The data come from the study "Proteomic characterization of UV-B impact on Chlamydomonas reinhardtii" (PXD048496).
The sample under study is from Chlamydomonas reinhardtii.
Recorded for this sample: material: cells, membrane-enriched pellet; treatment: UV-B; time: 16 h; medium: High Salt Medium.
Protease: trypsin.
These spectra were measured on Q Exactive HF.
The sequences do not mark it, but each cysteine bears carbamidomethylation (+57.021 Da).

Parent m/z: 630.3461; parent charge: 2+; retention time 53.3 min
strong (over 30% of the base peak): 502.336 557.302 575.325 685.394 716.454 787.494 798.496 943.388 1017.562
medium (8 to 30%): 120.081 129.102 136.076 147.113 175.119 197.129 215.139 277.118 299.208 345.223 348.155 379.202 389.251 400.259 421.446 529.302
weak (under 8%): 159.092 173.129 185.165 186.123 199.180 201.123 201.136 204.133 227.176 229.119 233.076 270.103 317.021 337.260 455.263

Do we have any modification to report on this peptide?
No, none.

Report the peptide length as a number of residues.
11 amino acid residues.

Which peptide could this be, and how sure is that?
{"ELDDATLLLTR": "firm"}

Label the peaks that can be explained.
175.119 = y1; 199.180 = internal-LL-CO; 201.123 = internal-LD-CO; 215.139 = a2; 227.176 = internal-LL; 229.119 = internal-LD; 299.208 = y5-H2O 2+; 389.251 = y3; 502.336 = y4; 557.302 = y10-NH3 2+; 716.454 = y6; 787.494 = y7; 1017.562 = y9

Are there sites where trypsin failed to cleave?
Zero.